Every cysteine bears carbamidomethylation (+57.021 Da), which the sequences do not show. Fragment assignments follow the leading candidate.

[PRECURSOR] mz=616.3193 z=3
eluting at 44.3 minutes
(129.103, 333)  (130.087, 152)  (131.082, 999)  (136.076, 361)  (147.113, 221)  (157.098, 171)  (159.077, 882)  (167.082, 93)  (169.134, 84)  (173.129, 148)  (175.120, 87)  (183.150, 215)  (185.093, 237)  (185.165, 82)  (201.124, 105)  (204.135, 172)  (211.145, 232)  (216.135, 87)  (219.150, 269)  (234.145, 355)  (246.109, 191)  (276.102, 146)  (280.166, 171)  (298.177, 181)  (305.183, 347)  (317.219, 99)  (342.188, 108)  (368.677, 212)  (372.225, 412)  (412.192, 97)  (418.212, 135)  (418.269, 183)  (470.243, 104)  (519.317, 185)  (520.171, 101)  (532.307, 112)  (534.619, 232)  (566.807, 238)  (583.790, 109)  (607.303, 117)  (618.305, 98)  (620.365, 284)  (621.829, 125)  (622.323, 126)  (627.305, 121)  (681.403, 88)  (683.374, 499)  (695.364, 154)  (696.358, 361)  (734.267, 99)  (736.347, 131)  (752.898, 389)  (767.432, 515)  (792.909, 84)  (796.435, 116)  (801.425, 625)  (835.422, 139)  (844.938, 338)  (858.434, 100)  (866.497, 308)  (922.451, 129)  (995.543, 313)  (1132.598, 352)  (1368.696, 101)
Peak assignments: y1 147.113, y2 234.145, y3 305.183, y4 418.269, y5 519.317, y6 620.365, y7 767.432, y8 866.497, y9 995.543, y10 1132.598, y10^2 566.807, y12^2 696.358, y13^2 752.898, y14^2 801.425, y14^3 534.619, y15^2 844.938, b2 159.077, b3 246.109, y1-H2O 129.103, y1-NH3 130.087, y2-H2O 216.135, y4-NH3^2 201.124, y11-H2O^2 621.829, y11-NH3^2 622.323, y14-NH3^2 792.909, a2 131.082, SP-CO internal 157.098, SP-H2O internal 167.082, PL-CO internal 183.150, SP internal 185.093, PL internal 211.145, SPL-H2O internal 280.166, SPL internal 298.177, PLM internal 342.188, PLMQ internal 470.243, PLMQH internal 607.303, PLMQHE internal 736.347
Suggested sequence: SASPLMQHEVFTTLASK
Certainty: very strong, 99%
PTMs: none; Molecular formula: C81H131N21O26S; Precursor error: +3.6 ppm; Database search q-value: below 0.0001; Source protein: NADP-dependent oxidoreductase domain-containing protein (FUG_LOCUS289752, A0A2H3GEX1); Position in protein: 234-250

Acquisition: Taxon: Fusarium graminearum. Sample conditions: extract: stress granule-enriched fraction. The digest was prepared with trypsin. Instrument for these spectra: Q Exactive.